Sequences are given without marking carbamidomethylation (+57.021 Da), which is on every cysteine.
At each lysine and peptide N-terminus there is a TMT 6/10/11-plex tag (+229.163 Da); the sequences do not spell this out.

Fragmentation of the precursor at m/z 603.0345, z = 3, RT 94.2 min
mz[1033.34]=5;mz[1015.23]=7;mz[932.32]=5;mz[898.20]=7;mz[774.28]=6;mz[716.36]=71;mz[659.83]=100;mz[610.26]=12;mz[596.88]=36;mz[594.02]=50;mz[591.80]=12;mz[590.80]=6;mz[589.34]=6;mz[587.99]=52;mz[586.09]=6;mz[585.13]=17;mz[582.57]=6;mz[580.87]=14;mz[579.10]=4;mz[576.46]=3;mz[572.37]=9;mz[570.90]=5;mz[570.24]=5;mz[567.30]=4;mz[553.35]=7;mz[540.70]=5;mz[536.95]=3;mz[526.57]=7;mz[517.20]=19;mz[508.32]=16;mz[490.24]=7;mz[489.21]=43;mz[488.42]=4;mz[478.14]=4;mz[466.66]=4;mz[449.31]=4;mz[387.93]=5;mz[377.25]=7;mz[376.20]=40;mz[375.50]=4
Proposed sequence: FTVLNQTWVLK (almost certain)
PTMs: only the fixed ones
Calculated monoisotopic mass: 1806.0809 Da
Bond coverage: 6 of 10
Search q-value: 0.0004
Precursor neutral mass: 1806.082 Da
Order not fixed by the main ion series: F1-T2, V3-Q6
Peaks accounted for: {"y1": 376.20, "y2": 489.21, "y3": 587.99, "y4": 774.28, "b2": 478.14, "b6": 932.32, "b6²⁺": 466.66, "b7": 1033.34, "b7²⁺": 517.20, "b8²⁺": 610.26, "b9²⁺": 659.83, "b7-H2O²⁺": 508.32, "b10²⁺ or y10²⁺": 716.36, "p-H2O³⁺": 596.88, "y2 isotope": 490.24}

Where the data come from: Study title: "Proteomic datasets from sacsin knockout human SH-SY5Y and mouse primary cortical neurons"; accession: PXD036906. Organism of origin: Mus musculus. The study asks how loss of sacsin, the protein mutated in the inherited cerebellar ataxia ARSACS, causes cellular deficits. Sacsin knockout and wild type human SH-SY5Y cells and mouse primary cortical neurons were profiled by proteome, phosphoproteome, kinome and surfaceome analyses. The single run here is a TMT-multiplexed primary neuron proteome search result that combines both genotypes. Digestion was done with trypsin. Fragmentation method: CID. MS2 resolution: low (0.5 m/z tolerance).